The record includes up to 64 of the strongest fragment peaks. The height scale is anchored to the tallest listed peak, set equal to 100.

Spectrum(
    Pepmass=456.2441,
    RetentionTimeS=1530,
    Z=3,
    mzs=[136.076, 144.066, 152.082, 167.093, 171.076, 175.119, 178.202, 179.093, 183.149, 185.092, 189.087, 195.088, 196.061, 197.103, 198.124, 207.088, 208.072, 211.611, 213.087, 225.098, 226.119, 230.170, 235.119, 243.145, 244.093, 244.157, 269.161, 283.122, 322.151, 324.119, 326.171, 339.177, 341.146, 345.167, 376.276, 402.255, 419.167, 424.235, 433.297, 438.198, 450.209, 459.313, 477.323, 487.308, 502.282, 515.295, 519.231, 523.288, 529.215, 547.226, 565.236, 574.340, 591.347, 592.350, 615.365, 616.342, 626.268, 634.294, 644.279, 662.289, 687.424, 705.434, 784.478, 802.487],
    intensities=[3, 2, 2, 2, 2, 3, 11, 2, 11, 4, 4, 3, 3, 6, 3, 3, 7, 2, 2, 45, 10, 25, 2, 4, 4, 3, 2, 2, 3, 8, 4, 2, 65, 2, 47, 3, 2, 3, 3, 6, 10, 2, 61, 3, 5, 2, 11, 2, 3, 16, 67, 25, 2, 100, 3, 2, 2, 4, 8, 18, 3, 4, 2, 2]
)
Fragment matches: 376.276 is y1; 477.323 is y2; 592.350 is y3; 705.434 is y4; 802.487 is y5; 523.288 is y7^2; 225.098 is b2; 322.151 is b3; 450.209 is b4; 565.236 is b5; 283.122 is b5^2; 662.289 is b6; 459.313 is y2-H2O; 574.340 is y3-H2O; 687.424 is y4-H2O; 784.478 is y5-H2O; 207.088 is b2-H2O; 547.226 is b5-H2O; 644.279 is b6-H2O; 197.103 is a2; 634.294 is a6; 185.092 is DP-CO internal; 198.124 is PQ-CO internal; 213.087 is DP internal; 226.119 is PQ internal; 235.119 is HP internal; 244.093 is QD internal; 326.171 is DPI internal; 341.146 is PQD internal; 438.198 is PQDP internal; 230.170 is intact tag
ID: SHPQDPIDTK(+229.16) (near certain)
Elemental formula: C56[13C]4H96N15[15N]O20
Monoisotopic mass: 1365.7091 Da
Share of listed intensity explained: 82%
From protein: Glutamine--tRNA ligase (Qars1, Q8BML9)
Location: 96-105
Species: Mus musculus
Measured neutral mass: 1365.710 Da

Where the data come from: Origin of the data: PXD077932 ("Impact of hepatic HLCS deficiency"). This sample is of Mus musculus origin. Experimental condition: run type: fraction series; material: liver; genotype: Hlcs floxed; time: 24 h fasted; tmt mix: eGFP-injected control and iCre-injected Hlcs liver knockout; fraction: 17. For digestion, trypsin was used. Spectra were acquired by HCD fragmentation; the instrument was Orbitrap Fusion Lumos.